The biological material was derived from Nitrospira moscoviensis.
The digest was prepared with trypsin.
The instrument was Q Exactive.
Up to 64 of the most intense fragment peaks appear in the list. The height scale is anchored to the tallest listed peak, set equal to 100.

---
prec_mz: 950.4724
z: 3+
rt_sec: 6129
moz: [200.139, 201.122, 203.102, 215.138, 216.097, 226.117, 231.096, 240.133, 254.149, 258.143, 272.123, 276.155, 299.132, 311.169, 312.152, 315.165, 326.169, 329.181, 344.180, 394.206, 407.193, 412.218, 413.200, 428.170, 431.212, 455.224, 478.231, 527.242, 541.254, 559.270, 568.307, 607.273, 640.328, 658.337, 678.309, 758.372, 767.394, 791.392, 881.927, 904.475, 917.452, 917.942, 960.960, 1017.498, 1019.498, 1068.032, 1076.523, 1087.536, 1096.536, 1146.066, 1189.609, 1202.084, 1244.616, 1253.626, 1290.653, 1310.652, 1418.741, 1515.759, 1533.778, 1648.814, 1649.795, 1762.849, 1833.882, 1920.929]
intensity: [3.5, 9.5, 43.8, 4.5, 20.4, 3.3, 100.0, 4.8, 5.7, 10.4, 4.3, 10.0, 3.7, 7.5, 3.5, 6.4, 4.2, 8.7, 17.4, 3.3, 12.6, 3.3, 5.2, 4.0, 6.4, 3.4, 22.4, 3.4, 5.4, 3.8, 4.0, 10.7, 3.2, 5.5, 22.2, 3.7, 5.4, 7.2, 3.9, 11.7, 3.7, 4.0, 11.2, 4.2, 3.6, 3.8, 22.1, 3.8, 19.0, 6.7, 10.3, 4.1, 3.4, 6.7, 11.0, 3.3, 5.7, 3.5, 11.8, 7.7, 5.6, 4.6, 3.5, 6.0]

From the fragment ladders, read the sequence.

Precursor: m/z 950.4724; charge: 3+; neutral mass: 2848.395 Da.

In the y series, reading runs from the C-terminus and begins at water plus a proton (19.018):
y2 276.155: +257.137 = a gap, perhaps E + K, or R + T
y3 407.193: +131.038 = M
y4 478.231: +71.038 = A
y5 607.273: +129.042 = E
y6 678.309: +71.036 = A
y7 791.392: +113.083 = L/I
y8 904.475: +113.083 = L/I
y9 1019.498: +115.023 = D
y10 1076.523: +57.025 = G
y11 1189.609: +113.086 = L/I
y12 1290.653: +101.044 = T
y13 1418.741: +128.088 = K
y14 1533.778: +115.037 = D
y15 1648.814: +115.036 = possibly D
y16 1762.849: +114.035 = N
y17 1833.882: +71.033 = A
y18 1920.929: +87.047 = S
MH+ exceeds the last y ion by 928.47, corresponding to an unresolved gap

b-ion ladder, read starting at the N-terminus, from a single proton (1.007):
b2 231.096: +230.089 = a gap, perhaps E + T
b3 344.180: +113.084 = L/I
b4 431.212: +87.032 = S
b5 559.270: +128.058 = Q
b6 658.337: +99.067 = V

From b 658.337, y 1920.929 and the neutral mass: 271.14 = a gap, perhaps D + R

Sequence with mass gaps: <gap 230.089>LSQV<gap 271.14>SAN<gap 115.036>DKTLGDLLAEAM<gap 257.137>. L is written for L/I.

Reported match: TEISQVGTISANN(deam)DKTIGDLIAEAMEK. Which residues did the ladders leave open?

The gap of 230.089 is TE, calculated 230.090.
The gap of 271.14 is GTI, calculated 271.153.
The gap of 115.036 is N(deam), calculated 115.027.
The gap of 257.137 is EK, calculated 257.138.
The peptide's calculated mass is 2848.401 Da.

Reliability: highly likely
Runners-up: TEISQVGTISAN(deam)NDKTIGDLIAEAMEK - less likely
Interpreted peaks under the best match: b2 231.096; a2 203.102; y4 478.231; y6 678.309; y10 1076.523; SQ internal 216.097; y21(2+) 1096.536; b3 344.180; y3 407.193; y14 1533.778; y8 904.475; y18(2+) 960.960; y12 1290.653; y5 607.273; y2-18 258.143; y11 1189.609; y2 276.155; IS internal 201.122; ISQ internal 329.181; y15 1648.814; ISQ-18 internal 311.169; y7 791.392; y24(2+) 1253.626; y22(2+) 1146.066; b4 431.212; SQV internal 315.165; y18 1920.929; y13 1418.741; b6 658.337; b5-18 541.254; y14(2+) 767.394; b4-18 413.200; y16 1762.849; TI internal 215.138; AEA internal 272.123; b3-18 326.169; y19(2+) 1017.498; y16(2+) 881.927; b5 559.270; y21-18(2+) 1087.536; y20(2+) 1068.032; y17(2+) 917.452; y9 1019.498; y14-18 1515.759; y17 1833.882; y24-18(2+) 1244.616; b6-18 640.328